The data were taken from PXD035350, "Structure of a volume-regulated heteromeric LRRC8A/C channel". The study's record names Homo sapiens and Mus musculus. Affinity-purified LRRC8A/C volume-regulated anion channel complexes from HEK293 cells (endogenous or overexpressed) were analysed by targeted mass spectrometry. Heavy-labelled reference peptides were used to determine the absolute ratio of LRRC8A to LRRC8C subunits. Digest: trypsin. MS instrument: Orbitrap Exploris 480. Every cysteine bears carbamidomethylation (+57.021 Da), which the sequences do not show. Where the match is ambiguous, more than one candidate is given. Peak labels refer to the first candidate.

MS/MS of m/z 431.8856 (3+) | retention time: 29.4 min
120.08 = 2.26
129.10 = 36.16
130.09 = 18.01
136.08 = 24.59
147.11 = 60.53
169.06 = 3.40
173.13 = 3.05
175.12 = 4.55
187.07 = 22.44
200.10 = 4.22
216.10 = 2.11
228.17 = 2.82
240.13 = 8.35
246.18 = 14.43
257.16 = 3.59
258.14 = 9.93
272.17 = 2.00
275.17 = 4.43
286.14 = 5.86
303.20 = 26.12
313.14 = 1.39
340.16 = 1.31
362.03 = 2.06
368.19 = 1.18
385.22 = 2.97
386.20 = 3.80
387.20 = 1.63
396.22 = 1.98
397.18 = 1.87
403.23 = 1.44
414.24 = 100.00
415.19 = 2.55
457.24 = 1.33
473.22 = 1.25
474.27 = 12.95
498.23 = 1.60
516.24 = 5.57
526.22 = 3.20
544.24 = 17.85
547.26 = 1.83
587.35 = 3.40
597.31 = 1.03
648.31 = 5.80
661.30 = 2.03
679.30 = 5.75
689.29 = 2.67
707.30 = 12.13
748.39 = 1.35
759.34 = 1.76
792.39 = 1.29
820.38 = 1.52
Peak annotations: [(129.10, "y1-H2O"), (130.09, "y1-NH3"), (136.08, "Y immonium"), (147.11, "y1"), (257.16, "y2-H2O"), (258.14, "y2-NH3"), (275.17, "y2"), (385.22, "y3-H2O"), (386.20, "y3-NH3"), (387.20, "a3"), (397.18, "b3-H2O"), (403.23, "y3"), (415.19, "b3"), (457.24, "y4-NH3"), (474.27, "y4"), (516.24, "a4"), (526.22, "b4-H2O"), (544.24, "b4"), (587.35, "y5"), (679.30, "a5"), (689.29, "b5-H2O"), (707.30, "b5"), (792.39, "a6"), (820.38, "b6")]
Likeliest peptide: EREEYLAQQK (prob. 0.99)
Mods: none
Monoisotopic mass: 1292.6361 Da
Error: -0.9 ppm
Explained intensity: 51%
Bonds covered: 7 of 9
Species: Homo sapiens
Order not shown by the fragments: E1-E3